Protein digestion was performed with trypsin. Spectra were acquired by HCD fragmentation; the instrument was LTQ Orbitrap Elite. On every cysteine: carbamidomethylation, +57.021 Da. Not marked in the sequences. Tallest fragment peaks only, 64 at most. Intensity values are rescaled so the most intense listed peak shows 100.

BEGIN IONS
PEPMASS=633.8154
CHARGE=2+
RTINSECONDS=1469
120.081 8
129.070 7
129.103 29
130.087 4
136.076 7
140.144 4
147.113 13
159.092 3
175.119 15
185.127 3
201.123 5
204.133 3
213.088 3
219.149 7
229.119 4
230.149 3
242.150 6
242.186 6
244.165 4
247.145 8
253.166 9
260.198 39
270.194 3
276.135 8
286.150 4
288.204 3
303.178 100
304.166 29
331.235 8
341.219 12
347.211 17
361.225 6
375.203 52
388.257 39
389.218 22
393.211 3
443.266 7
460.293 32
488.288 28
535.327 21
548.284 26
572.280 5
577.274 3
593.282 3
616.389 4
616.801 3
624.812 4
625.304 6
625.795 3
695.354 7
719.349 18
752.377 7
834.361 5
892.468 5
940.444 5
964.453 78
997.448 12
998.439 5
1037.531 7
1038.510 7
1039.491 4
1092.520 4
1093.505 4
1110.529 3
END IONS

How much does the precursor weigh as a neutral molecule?
1265.616 Da; that is (m/z − 1.00728) times 2.

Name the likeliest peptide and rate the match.
- LRYDFGPDQR: 99%

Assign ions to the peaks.
303.18,y_2
964.45,b_8
548.28,b_4
719.35,y_6
175.12,y_1
997.45,y_8
253.17,b_2-NH3
120.08,immonium F
752.38,b_6
695.35,b_5
136.08,immonium Y
625.30,precursor-NH3^2+
572.28,y_5
624.81,precursor-H2O^2+
286.15,y_2-NH3
1092.52,b_9
270.19,b_2
577.27,y_9^2+

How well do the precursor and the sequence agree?
A theoretical m/z of 633.8149 puts the error at +0.8 ppm.